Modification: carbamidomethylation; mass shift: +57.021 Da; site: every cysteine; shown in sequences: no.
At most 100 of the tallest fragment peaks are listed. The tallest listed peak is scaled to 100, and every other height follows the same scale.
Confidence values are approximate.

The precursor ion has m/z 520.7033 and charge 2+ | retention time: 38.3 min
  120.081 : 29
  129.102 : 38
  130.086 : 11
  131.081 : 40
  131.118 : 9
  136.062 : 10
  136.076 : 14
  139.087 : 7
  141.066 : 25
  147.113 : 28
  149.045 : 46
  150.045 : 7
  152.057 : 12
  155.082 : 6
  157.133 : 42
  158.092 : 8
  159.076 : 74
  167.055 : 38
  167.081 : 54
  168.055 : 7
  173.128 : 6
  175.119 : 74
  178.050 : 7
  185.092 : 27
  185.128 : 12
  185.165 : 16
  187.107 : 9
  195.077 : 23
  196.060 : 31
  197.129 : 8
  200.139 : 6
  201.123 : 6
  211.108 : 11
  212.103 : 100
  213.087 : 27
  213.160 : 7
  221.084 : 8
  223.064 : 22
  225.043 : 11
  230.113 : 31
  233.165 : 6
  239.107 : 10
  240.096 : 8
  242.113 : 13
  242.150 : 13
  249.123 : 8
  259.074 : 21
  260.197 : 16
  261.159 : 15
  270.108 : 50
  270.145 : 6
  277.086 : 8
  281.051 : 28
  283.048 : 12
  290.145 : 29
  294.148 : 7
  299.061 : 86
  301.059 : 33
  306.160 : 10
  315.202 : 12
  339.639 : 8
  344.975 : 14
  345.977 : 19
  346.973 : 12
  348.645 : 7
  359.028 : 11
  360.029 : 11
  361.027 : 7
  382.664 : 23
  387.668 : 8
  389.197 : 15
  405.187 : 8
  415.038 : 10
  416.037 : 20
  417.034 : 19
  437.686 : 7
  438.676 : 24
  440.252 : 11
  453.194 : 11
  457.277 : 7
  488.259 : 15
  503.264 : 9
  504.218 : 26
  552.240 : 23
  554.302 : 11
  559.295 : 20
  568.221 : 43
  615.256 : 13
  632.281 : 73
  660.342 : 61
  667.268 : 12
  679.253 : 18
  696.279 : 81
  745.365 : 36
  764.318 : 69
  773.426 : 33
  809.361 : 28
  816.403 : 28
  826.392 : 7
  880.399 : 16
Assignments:
- 175.119: y1
- 290.145: y2
- 552.240: y4
- 667.268: y5
- 764.318: y6
- 382.664: y6 2+
- 277.086: b2
- 158.092: y1-NH3
- 213.087: b2-CH4SO
- 259.074: b2-H2O
- 120.081: imm(F)
Peptide call: EM[Oxidation]PDFDDR
Certainty: 0.90
Monoisotopic mass: 1039.3917 Da
Intensity explained: 15%
Taxon: Homo sapiens
Observed mass: 1039.392 Da
Order not fixed by the main ion series: E1-M2, F5-D6
Likely interfering peptide: ASALQDM[Oxidation]MR [z=2] - b2 159.076, b3 230.113, y2 306.160, y3 453.194, y4 568.221, y5 696.279, y6 809.361, y7 880.399

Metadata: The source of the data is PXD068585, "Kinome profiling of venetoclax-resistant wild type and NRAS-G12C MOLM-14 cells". Sample origin: Homo sapiens. Sample conditions: strain: MOLM-14; material: cells; genotype: NRAS G12C; extract: multiplexed kinase inhibitor bead enrichment. Peptides were produced with trypsin as the protease. The measurements used Q Exactive HF as the mass spectrometer and HCD for fragmentation.